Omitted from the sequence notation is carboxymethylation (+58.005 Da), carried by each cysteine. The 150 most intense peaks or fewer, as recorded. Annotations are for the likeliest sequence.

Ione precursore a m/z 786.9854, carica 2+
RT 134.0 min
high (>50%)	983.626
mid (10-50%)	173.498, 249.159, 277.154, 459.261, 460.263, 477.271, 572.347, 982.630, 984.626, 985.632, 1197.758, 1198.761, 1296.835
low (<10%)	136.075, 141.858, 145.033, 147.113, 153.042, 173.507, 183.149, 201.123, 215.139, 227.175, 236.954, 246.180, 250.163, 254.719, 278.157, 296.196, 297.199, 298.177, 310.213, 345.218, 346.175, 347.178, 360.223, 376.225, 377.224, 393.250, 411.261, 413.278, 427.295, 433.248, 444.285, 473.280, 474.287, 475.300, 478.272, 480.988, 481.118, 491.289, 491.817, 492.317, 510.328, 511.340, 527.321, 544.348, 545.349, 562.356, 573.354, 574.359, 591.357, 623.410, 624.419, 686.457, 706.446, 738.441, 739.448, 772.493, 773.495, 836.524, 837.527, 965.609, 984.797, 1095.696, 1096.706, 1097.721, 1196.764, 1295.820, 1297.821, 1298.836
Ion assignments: 983.626 is y9, 984.626 is y9 13C, 277.154 is b2, 459.261 is b4-H2O, 249.159 is a2, 1197.758 is y11, 460.263 is b4-H2O 13C, 1198.761 is y11 13C, 477.271 is b4, 572.347 is b5-H2O, 1296.835 is y12, 985.632 is y9 13C2, 136.075 is imm. Y, 573.354 is b5-H2O 13C, 278.157 is b2 13C, 1096.706 is y10, 510.328 is PLSLV internal, 474.287 is y4, 376.225 is b3, 478.272 is b4 13C, 250.163 is a2 13C, 201.123 is VT internal, 411.261 is VTIP internal, 377.224 is b3 13C, 965.609 is y9-H2O, 773.495 is y7, 246.180 is y2, 298.177 is PLS internal, 492.317 is y9++, 215.139 is TI internal, 686.457 is y6, 574.359 is b5-H2O 13C2, 413.278 is LSLV internal, 147.113 is y1
Proposed peptide: LYVTIPLSLVLN[Deamidated]VK
Confidence in the match: 0.70
Runners-up: something unlisted - 0.30
Observed mass: 1571.956 Da

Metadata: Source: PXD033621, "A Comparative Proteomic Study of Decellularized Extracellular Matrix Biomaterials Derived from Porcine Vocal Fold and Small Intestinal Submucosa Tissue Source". Sample species: Sus scrofa. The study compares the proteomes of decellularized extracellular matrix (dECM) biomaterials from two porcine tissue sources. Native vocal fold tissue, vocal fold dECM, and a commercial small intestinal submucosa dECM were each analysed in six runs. Digest: trypsin. For these measurements the instrument was Orbitrap Fusion.